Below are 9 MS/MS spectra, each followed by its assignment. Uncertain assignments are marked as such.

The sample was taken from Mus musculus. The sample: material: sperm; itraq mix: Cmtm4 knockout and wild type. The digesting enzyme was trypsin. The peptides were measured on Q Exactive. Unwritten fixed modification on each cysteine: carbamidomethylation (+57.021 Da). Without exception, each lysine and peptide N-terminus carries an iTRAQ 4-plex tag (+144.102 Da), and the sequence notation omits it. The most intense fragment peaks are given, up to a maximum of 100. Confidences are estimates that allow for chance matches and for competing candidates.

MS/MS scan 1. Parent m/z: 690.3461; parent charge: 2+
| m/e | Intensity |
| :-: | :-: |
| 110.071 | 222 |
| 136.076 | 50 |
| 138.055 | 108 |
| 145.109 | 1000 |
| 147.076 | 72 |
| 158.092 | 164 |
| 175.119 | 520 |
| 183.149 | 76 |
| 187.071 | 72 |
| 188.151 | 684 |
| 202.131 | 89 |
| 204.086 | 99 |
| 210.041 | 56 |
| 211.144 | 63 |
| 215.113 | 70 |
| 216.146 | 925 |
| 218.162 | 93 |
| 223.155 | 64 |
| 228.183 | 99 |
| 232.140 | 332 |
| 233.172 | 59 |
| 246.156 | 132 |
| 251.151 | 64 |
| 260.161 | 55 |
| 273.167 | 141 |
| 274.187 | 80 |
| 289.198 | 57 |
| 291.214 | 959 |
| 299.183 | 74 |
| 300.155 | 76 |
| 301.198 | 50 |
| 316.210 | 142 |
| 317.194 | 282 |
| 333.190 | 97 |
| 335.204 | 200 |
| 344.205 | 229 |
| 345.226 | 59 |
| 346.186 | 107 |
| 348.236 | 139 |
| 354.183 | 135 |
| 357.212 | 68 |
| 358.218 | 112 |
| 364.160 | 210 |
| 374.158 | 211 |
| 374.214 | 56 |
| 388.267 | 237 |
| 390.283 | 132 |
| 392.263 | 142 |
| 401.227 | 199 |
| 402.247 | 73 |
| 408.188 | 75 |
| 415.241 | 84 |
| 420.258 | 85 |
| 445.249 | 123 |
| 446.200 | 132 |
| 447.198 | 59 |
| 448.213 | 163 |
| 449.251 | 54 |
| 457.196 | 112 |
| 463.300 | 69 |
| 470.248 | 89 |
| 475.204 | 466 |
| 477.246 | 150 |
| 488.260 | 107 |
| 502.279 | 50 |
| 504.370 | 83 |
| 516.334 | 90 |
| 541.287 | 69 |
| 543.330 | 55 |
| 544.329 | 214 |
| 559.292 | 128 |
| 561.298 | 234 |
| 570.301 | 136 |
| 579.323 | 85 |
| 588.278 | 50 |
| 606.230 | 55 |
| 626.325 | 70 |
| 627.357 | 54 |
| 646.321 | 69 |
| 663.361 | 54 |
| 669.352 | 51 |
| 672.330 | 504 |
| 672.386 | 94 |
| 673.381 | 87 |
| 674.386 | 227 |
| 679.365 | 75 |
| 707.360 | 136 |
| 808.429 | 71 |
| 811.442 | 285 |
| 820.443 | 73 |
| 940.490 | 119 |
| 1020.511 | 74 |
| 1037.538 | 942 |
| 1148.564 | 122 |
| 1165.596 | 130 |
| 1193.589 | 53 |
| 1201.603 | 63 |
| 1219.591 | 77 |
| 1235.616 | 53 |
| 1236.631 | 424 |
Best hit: unknown

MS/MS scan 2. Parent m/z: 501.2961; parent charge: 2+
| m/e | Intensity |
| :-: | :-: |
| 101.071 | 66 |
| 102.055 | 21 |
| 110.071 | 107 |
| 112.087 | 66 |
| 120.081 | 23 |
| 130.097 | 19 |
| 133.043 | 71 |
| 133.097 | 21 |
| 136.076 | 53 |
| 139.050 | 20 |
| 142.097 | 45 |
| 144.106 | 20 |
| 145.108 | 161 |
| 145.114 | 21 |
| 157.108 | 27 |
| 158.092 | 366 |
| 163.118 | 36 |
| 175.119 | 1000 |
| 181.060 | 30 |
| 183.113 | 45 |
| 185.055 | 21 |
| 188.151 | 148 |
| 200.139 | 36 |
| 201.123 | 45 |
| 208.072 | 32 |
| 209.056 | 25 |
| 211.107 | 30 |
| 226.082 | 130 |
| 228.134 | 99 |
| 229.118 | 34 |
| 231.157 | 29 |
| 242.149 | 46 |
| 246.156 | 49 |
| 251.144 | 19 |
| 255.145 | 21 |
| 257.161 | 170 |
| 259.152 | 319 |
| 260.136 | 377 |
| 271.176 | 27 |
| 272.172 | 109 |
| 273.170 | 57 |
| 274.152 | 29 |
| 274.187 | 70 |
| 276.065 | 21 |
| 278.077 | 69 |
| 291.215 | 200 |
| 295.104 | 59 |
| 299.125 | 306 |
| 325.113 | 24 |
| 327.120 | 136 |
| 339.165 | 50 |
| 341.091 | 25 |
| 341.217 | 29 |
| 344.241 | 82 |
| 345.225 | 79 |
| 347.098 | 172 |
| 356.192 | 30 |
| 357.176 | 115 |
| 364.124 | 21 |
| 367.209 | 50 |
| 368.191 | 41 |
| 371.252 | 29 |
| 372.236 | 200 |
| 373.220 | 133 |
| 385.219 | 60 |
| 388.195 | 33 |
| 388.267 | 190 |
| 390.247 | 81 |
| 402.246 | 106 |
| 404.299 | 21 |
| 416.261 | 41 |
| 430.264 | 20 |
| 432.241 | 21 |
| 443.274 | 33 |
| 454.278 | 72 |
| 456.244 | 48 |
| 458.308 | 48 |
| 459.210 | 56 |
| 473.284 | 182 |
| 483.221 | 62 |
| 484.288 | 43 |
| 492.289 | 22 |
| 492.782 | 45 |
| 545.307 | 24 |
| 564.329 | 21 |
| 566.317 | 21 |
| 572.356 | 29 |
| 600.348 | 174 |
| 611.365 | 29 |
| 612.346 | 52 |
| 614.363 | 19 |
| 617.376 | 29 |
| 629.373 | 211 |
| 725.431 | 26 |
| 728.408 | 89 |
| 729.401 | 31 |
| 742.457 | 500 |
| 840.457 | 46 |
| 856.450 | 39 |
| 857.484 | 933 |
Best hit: DLQVQVR
ID confidence: 0.40
What each peak is: 101.07 immonium Q; 112.09 immonium R-NH3; 145.11 tag ion; 157.11 y1-H2O; 158.09 y1-NH3; 175.12 y1; 257.16 y2-NH3; 260.14 b1; 274.19 y2; 341.22 internal-LQV; 345.23 a2; 356.19 internal-QVQ; 373.22 b2; 385.22 y3-NH3; 402.25 y3; 473.28 a3; 484.29 y4-NH3; 492.29 parent-H2O^2; 492.78 parent-NH3^2; 572.36 a4; 600.35 b4; 612.35 y5-NH3; 629.37 y5; 725.43 y6-NH3; 728.41 b5; 742.46 y6

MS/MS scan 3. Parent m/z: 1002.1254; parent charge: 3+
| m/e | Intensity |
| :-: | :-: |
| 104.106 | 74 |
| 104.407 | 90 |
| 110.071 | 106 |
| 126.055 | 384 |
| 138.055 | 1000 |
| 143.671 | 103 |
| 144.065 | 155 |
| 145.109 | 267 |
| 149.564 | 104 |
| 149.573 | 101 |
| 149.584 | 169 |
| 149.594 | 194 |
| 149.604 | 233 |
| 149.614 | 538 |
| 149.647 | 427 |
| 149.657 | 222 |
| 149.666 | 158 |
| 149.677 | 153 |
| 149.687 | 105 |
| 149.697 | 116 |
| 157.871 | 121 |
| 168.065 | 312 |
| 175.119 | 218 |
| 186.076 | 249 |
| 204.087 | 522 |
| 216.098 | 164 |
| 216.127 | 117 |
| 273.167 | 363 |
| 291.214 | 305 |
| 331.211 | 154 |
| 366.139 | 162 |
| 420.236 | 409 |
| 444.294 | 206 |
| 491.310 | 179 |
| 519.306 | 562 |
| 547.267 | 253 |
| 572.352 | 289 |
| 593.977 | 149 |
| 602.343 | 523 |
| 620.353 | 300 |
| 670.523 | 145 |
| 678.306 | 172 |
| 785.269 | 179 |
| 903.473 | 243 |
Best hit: not identified

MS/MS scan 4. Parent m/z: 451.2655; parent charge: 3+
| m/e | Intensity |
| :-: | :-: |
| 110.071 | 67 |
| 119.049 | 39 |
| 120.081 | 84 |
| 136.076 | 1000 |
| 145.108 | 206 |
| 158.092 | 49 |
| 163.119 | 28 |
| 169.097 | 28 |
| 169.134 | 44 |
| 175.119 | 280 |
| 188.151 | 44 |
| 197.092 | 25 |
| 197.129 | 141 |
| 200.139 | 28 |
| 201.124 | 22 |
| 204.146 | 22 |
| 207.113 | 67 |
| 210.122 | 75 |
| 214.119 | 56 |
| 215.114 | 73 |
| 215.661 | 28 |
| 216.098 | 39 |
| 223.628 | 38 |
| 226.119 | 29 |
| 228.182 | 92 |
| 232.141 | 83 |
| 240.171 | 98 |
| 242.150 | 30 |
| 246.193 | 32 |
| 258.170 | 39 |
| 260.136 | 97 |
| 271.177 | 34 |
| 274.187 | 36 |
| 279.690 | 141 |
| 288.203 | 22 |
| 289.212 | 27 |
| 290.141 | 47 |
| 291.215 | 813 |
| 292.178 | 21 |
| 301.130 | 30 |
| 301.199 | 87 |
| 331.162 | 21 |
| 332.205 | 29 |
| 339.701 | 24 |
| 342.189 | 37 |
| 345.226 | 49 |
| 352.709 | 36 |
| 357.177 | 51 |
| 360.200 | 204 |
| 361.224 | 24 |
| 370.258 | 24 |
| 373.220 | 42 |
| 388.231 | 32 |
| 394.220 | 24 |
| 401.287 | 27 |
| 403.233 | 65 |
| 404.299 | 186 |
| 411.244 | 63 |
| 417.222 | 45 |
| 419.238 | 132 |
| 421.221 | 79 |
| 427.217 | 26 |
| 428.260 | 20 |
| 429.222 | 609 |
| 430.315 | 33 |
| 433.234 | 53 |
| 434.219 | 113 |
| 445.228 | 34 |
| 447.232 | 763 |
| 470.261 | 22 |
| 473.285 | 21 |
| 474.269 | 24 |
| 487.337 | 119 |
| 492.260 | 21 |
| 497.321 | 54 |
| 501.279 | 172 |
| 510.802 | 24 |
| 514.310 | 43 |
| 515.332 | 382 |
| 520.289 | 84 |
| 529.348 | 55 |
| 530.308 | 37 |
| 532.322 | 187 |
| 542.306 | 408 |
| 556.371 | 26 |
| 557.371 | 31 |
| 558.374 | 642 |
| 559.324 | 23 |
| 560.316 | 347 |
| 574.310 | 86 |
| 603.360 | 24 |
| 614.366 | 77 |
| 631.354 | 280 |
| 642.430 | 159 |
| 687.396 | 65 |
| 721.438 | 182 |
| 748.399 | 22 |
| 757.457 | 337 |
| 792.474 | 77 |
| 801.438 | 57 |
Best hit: STNLQPYIK
ID confidence: 0.40
What each peak is: 136.08 immonium Y; 145.11 tag ion; 204.15 a1; 216.10 internal-TN; 226.12 internal-QP; 232.14 b1; 242.15 internal-LQ; 274.19 y1-NH3; 291.22 y1; 388.23 y5-NH3^2; 404.30 y2; 419.24 a3; 429.22 b3-H2O; 447.23 b3; 532.32 a4; 542.31 b4-H2O; 560.32 b4; 792.47 y5

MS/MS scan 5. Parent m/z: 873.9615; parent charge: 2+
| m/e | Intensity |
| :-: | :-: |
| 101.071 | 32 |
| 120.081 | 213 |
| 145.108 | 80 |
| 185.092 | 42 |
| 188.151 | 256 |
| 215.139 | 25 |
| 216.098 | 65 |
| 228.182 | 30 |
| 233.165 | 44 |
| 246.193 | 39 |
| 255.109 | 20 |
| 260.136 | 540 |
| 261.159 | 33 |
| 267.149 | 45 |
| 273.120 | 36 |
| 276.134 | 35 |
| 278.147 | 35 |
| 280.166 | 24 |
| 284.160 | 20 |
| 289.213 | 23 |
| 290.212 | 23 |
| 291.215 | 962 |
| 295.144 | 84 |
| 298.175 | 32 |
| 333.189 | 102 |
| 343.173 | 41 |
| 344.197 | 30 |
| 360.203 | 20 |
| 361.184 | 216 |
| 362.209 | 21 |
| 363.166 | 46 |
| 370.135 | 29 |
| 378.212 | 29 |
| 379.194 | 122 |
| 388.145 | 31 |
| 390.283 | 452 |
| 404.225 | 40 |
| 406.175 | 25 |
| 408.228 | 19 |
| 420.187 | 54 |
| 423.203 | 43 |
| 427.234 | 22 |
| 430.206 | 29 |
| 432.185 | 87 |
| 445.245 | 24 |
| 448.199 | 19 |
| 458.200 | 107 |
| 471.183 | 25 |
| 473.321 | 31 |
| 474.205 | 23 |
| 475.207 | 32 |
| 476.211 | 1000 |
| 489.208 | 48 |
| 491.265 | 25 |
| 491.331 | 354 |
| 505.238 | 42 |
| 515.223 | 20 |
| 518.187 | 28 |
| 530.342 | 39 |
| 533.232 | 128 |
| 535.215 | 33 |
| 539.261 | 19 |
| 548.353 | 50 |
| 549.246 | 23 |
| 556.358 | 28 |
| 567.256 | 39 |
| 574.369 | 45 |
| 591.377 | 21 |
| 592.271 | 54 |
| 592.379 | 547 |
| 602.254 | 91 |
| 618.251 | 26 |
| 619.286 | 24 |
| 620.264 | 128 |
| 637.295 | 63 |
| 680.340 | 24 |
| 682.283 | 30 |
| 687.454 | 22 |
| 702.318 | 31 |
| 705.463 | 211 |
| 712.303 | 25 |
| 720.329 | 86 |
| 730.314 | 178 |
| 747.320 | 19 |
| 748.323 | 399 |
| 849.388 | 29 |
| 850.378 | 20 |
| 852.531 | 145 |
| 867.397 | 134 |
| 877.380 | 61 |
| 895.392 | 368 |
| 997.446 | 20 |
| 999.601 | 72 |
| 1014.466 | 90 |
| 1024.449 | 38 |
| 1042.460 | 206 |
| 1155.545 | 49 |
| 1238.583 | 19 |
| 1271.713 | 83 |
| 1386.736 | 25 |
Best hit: unidentified

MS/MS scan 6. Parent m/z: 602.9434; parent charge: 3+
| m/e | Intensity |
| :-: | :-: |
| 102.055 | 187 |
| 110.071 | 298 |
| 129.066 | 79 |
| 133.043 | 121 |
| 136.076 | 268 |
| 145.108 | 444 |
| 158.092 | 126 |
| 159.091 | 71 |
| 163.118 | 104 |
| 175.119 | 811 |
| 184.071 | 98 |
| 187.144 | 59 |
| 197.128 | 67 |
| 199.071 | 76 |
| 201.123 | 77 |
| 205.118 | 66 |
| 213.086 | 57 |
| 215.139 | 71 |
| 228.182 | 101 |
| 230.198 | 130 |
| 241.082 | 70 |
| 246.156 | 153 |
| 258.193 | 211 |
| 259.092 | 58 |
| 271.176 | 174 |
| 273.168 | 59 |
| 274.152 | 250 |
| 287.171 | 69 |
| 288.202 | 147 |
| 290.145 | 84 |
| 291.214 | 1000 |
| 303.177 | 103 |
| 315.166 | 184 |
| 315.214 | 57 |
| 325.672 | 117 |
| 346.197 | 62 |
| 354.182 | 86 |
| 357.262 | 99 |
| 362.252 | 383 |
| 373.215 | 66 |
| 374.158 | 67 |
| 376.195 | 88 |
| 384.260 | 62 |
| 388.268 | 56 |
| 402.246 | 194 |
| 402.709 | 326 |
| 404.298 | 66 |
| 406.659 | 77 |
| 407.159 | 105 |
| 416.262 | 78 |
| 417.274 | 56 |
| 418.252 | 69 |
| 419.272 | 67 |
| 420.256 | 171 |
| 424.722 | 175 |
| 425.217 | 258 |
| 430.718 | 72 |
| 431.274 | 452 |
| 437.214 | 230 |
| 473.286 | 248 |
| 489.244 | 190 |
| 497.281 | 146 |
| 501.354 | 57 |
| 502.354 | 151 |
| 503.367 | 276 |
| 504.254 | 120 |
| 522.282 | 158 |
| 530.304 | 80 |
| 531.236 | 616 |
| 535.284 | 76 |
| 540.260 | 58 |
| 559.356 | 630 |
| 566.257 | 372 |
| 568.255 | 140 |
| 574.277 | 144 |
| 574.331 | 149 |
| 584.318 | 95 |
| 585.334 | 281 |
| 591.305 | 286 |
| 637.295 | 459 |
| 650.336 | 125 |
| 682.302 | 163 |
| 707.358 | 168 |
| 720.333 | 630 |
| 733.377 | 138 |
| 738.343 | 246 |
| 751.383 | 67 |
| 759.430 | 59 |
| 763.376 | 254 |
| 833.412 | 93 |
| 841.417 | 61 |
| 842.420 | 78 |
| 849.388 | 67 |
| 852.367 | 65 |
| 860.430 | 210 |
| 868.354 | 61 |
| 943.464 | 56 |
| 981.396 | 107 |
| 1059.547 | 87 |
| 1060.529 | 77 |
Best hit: no confident match

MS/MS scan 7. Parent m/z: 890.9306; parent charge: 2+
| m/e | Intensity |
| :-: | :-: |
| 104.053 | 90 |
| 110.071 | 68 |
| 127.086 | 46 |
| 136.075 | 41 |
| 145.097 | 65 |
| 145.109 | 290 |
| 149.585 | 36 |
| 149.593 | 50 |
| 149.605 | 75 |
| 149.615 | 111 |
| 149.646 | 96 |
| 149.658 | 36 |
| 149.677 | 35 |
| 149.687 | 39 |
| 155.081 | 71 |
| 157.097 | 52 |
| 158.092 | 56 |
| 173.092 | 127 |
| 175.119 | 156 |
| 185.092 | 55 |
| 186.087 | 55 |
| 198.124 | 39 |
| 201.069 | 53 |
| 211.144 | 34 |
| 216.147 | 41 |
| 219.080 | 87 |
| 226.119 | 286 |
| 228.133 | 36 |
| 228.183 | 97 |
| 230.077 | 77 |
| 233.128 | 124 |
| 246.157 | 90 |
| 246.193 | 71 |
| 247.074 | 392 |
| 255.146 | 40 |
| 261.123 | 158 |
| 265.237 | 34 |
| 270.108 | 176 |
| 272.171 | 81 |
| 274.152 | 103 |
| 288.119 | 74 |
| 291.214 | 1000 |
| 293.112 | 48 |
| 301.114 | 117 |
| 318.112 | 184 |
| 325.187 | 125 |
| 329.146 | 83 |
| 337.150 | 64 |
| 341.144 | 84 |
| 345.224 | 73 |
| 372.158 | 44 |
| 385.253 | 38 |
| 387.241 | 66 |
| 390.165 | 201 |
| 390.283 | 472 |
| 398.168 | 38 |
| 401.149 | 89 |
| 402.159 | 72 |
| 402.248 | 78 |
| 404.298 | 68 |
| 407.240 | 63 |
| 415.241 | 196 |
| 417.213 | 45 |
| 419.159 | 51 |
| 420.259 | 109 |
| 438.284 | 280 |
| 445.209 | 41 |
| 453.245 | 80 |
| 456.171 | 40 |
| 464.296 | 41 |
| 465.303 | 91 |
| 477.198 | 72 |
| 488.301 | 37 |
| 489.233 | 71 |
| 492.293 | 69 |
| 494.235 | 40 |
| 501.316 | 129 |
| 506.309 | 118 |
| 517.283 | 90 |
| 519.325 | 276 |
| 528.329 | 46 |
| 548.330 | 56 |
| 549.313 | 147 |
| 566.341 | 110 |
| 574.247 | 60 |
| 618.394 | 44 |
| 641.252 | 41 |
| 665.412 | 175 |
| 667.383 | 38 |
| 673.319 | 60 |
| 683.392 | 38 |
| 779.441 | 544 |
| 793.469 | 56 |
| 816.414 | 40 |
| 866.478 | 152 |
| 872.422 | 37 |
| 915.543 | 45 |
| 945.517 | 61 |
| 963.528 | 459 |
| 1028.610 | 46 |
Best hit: not identified

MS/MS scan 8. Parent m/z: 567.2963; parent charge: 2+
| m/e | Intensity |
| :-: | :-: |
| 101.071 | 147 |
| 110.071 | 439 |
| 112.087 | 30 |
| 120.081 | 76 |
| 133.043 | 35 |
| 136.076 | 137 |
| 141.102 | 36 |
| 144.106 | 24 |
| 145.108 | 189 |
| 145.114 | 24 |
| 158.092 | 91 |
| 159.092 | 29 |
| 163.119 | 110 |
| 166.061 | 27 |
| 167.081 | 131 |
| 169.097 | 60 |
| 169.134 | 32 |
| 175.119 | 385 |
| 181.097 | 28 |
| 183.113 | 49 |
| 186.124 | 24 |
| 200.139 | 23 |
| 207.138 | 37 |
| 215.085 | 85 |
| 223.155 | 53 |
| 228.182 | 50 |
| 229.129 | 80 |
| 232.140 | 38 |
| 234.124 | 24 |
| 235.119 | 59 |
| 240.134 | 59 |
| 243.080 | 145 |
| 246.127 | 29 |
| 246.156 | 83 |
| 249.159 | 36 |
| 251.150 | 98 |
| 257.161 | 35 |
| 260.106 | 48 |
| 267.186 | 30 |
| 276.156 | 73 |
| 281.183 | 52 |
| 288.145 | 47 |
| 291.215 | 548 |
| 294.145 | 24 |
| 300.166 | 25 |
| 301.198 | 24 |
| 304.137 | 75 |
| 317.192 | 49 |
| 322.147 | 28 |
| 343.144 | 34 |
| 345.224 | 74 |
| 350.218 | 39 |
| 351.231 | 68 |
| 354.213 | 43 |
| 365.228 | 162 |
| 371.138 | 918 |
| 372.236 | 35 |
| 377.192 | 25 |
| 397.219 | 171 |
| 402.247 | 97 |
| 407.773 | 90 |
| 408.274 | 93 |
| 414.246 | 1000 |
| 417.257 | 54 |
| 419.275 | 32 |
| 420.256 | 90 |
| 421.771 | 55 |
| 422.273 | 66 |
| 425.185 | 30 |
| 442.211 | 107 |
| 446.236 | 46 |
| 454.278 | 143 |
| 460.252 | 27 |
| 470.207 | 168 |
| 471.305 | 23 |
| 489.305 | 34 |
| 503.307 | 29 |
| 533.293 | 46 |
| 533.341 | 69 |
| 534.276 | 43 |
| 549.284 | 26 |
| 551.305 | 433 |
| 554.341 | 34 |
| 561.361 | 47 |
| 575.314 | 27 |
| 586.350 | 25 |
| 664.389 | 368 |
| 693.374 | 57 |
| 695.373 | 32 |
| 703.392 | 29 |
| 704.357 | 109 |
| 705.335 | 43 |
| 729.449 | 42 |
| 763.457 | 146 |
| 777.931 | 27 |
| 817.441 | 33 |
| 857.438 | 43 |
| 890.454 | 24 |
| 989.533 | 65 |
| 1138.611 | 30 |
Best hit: unknown

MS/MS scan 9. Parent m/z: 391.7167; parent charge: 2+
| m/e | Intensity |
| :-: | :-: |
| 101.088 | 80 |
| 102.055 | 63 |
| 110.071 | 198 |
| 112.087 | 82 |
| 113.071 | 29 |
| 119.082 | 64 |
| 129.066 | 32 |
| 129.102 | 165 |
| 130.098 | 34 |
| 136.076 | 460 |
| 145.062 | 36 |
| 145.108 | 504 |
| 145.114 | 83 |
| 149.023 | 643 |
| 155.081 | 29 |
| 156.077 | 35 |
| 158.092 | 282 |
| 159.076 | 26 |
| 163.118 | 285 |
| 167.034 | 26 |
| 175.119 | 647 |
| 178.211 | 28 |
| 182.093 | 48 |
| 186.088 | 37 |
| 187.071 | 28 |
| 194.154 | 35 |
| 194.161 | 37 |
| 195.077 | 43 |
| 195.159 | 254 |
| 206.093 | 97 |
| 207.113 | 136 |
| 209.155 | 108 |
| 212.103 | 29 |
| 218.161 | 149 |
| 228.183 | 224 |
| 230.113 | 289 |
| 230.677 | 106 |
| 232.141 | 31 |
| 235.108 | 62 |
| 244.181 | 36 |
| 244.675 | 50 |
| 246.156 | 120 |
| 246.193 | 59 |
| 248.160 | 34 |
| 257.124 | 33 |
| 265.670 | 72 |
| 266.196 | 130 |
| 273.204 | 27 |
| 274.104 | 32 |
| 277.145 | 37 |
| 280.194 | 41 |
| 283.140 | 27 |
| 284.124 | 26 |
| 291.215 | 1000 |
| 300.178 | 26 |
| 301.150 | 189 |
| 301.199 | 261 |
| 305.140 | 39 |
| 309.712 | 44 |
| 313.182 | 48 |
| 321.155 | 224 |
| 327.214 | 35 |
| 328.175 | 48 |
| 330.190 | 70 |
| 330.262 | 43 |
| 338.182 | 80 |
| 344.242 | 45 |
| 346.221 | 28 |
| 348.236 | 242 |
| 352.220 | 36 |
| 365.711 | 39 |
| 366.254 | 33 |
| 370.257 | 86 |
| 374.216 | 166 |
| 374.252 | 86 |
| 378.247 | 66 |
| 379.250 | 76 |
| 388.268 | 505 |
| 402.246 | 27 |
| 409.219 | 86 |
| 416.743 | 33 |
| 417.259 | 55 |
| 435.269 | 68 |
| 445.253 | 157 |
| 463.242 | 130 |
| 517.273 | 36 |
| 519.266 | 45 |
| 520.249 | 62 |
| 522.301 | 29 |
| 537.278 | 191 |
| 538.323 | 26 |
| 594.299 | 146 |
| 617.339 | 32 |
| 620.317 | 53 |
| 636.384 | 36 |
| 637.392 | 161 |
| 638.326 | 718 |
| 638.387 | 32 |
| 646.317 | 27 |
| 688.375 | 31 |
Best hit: unidentified